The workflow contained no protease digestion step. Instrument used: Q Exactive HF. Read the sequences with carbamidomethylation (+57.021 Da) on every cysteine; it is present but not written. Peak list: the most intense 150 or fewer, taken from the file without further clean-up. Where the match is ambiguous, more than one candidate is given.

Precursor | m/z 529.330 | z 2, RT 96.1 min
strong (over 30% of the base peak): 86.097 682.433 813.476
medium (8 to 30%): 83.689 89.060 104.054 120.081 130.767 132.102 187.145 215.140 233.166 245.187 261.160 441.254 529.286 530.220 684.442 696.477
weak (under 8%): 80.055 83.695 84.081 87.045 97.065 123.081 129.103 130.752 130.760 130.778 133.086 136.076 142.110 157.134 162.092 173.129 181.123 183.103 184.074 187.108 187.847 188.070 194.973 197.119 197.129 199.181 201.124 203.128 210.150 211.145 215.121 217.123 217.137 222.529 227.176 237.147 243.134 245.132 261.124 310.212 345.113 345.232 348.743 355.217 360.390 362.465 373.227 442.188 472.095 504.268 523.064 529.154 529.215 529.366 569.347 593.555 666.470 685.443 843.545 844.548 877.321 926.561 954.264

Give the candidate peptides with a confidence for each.
KLMPVIMII - confident

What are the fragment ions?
[(132.102, "y1"), (245.187, "y2"), (373.227, "b3"), (569.347, "b5"), (682.433, "b6"), (813.476, "b7"), (926.561, "b8"), (227.176, "y2-H2O"), (355.217, "b3-H2O"), (345.232, "a3"), (197.129, "int(PV)"), (217.137, "int(LM-CO)"), (245.132, "int(LM)"), (310.212, "int(PVI)"), (441.254, "int(LMPV)"), (84.081, "imm. K-NH3"), (86.097, "imm. L/I"), (104.054, "imm. M")]